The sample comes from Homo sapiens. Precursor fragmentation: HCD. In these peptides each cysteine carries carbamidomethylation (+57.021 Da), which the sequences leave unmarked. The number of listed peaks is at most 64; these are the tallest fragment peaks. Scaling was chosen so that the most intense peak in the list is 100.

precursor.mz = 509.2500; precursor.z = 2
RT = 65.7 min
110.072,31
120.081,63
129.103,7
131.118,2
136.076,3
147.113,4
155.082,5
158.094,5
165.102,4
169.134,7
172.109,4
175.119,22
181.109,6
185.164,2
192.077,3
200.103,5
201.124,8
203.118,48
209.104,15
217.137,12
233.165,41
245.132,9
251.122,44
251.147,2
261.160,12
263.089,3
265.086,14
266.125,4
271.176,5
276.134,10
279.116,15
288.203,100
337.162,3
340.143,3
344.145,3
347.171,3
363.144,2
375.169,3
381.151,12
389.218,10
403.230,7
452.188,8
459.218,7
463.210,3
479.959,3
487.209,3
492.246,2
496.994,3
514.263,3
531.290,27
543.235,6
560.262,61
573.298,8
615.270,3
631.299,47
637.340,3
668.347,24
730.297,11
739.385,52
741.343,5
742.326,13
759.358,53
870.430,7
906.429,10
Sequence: FMAHQDLR (prob. 99%)
Modifications: none
Formula: C44H68N14O12S
Calculated monoisotopic mass: 1016.4862 Da
Share of listed intensity explained: 52%
Protein match: Histone-lysine N-methyltransferase EHMT1 (EHMT1, Q9H9B1)
Position in protein: 1213-1220
Taxon: Homo sapiens
Observed mass: 1016.485 Da
Residues whose order the peaks leave open: none
Assigned peaks: y1 175.119 | y2 288.203 | y3 403.230 | y4 531.290 | y5 668.347 | y6 739.385 | y7 870.430 | b2 279.116 | b4 487.209 | b5 615.270 | b6 730.297 | y1-17 158.094 | y2-17 271.176 | y4-17 514.263 | a2 251.122 | a4 459.218 | int. AH-28 181.109 | int. AH 209.104 | int. HQ 266.125 | int. AHQ 337.162 | int. MAH 340.143 | int. HQD 381.151 | int. AHQD 452.188 | imm H 110.072 | imm F 120.081